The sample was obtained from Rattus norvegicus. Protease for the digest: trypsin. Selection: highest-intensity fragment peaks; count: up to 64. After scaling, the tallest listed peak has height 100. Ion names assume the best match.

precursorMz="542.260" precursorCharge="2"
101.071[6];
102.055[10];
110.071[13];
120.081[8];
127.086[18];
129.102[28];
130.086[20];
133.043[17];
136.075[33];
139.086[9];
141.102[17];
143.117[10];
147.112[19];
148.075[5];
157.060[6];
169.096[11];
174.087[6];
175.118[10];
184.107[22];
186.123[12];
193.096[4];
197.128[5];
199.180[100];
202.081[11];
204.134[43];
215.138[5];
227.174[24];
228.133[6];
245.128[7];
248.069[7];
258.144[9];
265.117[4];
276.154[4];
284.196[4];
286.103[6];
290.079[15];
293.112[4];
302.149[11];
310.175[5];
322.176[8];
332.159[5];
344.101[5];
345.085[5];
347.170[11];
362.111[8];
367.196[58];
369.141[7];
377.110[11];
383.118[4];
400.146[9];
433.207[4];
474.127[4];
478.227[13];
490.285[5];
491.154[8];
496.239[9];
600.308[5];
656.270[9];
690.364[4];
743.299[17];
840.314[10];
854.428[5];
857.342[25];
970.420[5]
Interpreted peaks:
m/z 199.180: a2
m/z 136.075: immonium Y
m/z 129.102: y1-H2O
m/z 857.342: y6
m/z 227.174: b2
m/z 130.086: y1-NH3
m/z 147.112: y1
m/z 133.043: immonium C(cam)
m/z 743.299: y5
m/z 478.227: y3-H2O
m/z 840.314: y6-NH3
m/z 656.270: y4
m/z 496.239: y3
m/z 362.111: int(NSC[+57.0215])
m/z 310.175: y2
m/z 970.420: y7
m/z 344.101: int(NSC[+57.0215]-H2O)
Best match: LLNSC[+57.0215]E[+57.0215]YK
Chance of being right: 70%
Not ruled out: something else - 30%
Observed mass: 1082.505 Da